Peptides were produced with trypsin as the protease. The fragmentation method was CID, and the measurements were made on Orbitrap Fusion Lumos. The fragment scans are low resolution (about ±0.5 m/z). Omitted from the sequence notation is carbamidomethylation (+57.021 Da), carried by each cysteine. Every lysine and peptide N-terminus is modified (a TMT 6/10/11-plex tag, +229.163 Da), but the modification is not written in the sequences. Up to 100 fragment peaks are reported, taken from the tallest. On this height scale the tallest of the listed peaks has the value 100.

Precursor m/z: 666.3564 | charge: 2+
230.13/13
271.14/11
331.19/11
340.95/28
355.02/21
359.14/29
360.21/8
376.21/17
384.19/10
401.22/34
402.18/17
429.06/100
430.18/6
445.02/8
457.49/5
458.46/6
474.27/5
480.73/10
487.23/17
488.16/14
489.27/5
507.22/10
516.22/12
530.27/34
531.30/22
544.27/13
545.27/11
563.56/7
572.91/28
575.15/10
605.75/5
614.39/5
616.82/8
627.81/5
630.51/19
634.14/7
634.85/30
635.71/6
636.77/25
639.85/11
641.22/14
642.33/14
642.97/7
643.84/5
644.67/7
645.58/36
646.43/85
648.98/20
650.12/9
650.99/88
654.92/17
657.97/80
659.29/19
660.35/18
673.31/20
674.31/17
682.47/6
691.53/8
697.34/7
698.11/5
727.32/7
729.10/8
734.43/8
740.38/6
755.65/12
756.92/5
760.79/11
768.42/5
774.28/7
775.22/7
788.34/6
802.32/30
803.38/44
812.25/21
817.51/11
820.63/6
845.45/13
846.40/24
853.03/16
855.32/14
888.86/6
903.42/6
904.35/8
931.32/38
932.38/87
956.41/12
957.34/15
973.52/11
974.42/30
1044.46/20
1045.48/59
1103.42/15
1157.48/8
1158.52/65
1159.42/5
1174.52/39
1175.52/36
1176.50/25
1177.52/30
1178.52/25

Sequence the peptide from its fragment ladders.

Taking the precursor at m/z 666.3564 with its charge of 2+, we get a neutral mass of 1330.698 Da.

Take water plus a proton (19.018) as the start and read the y series from the C-terminus:
y ion 401.22: +382.20 = a gap (residues unknown)
y ion 530.27: +129.05 = E
y ion 659.29: +129.02 = E
y ion 788.34: +129.05 = E
y ion 845.45: +57.11 = G
y ion 973.52: +128.07 = Q
Mass difference, last y ion to MH+: 358.19 = E with the terminal +229.16

b series, read from the N-terminus, starting from a proton (1.007):
b1 359.14: +358.13 = E with the terminal +229.16
b2 487.23: +128.09 = Q
b3 544.27: +57.04 = G
b4 673.31: +129.04 = E
b5 802.32: +129.01 = E
b6 931.32: +129.00 = E
b7 1044.46: +113.14 = L/I
b8 1157.48: +113.02 = L/I
Interval from the last b ion to the full peptide (MH+ less H2O): 156.21 = R

Matched to EQGEEELLR, 1330.693 Da calc. Note that the steps do not separate L from I.

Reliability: 99%
Peak assignments:
m/z 401.22: y3
m/z 530.27: y4
m/z 659.29: y5
m/z 788.34: y6
m/z 845.45: y7
m/z 973.52: y8
m/z 359.14: b1
m/z 487.23: b2
m/z 544.27: b3
m/z 673.31: b4
m/z 802.32: b5
m/z 931.32: b6
m/z 1044.46: b7
m/z 1157.48: b8
m/z 271.14: y2-NH3
m/z 384.19: y3-NH3
m/z 956.41: y8-NH3
m/z 331.19: a1
m/z 516.22: a3
m/z 903.42: a6
m/z 360.21: b1 M+1